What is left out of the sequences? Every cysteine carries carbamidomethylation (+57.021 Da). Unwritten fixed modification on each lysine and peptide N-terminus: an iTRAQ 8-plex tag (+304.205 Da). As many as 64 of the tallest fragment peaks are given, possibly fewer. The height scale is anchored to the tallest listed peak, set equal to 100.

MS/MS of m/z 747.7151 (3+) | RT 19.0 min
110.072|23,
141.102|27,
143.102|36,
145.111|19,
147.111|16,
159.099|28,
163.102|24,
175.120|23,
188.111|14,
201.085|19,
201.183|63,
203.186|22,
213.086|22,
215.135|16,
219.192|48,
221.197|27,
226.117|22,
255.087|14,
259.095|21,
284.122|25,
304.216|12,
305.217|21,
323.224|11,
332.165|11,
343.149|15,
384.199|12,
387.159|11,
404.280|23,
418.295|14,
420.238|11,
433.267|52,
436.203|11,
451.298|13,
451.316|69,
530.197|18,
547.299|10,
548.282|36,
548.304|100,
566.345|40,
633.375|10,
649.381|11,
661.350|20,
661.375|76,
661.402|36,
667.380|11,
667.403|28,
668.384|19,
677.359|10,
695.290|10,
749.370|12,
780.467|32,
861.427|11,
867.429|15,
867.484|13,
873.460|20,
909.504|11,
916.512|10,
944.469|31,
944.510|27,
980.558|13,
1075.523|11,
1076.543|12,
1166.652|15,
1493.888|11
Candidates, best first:
* QDLPN(+0.98)AMN(+0.98)AAEITDK (0.60)
* QDLPN(+0.98)AMNAAEITDK as its M+1 isotope (0.40)
Precursor neutral mass: 2240.123 Da
Annotation, assuming the first:
284.122 → int(PN(+0.98)A)
433.267 → b1
451.316 → y1
548.304 → b2
566.345 → y2
633.375 → a3
649.381 → y3-H2O
661.375 → b3
667.403 → y3
780.467 → y4
873.460 → b5
909.504 → y5
944.510 → b6
980.558 → y6
1075.523 → b7

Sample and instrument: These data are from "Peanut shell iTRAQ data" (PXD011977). Organism of origin: Arachis hypogaea. Recorded for this sample: run type: fraction series; material: shell; extract: high-pH reversed-phase peptide fraction; itraq channels: mixed treatment conditions. Enzyme: trypsin. Instrument: TripleTOF 5600.